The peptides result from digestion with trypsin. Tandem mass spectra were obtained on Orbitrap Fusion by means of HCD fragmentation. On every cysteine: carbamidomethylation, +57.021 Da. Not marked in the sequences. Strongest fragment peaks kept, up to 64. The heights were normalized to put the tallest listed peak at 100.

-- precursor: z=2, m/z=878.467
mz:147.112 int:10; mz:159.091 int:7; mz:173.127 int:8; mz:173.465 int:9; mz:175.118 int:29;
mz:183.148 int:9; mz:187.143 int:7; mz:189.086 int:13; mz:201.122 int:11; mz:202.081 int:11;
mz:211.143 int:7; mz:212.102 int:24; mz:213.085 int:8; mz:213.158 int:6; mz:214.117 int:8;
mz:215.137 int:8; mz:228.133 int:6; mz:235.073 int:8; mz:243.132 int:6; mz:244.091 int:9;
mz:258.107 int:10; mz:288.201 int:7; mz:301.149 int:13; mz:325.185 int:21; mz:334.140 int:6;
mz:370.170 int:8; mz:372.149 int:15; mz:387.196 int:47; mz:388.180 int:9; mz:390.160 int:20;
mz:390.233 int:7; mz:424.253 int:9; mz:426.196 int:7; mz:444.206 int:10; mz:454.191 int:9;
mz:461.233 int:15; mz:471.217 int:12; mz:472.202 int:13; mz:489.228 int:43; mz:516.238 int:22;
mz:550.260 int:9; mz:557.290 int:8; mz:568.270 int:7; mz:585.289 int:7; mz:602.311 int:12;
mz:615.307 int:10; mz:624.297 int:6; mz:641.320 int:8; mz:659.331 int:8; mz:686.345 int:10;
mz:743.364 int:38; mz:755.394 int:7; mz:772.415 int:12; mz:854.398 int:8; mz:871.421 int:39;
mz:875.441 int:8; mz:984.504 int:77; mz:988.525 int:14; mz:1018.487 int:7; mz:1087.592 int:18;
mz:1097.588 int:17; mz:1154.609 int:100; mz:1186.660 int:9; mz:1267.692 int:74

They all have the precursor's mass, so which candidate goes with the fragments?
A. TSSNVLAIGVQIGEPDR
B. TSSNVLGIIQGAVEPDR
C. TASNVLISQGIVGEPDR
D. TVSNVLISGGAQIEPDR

TSSNVLGIIQGAVEPDR, choice B. The number of matched b and y ions is 10 for A, 17 for B, 3 for C and 4 for D.

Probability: 0.99
Annotation: 175.118 (y1); 189.086 (b2); 202.081 (internal SN); 213.085 (internal PD); 213.158 (internal VL); 214.117 (internal NV); 228.133 (internal GAV); 258.107 (b3-H2O); 301.149 (internal SNV); 370.170 (y3-NH3); 372.149 (b4-H2O); 387.196 (y3); 388.180 (internal SSNV); 390.160 (b4); 461.233 (a5); 471.217 (b5-H2O); 472.202 (b5-NH3); 489.228 (b5); 516.238 (y4); 585.289 (b6-NH3); 602.311 (b6); 615.307 (y5); 641.320 (b7-H2O); 659.331 (b7); 686.345 (y6); 743.364 (y7); 755.394 (b8-NH3); 772.415 (b8); 854.398 (y8-NH3); 871.421 (y8); 984.504 (y9); 1097.588 (y10); 1154.609 (y11); 1267.692 (y12)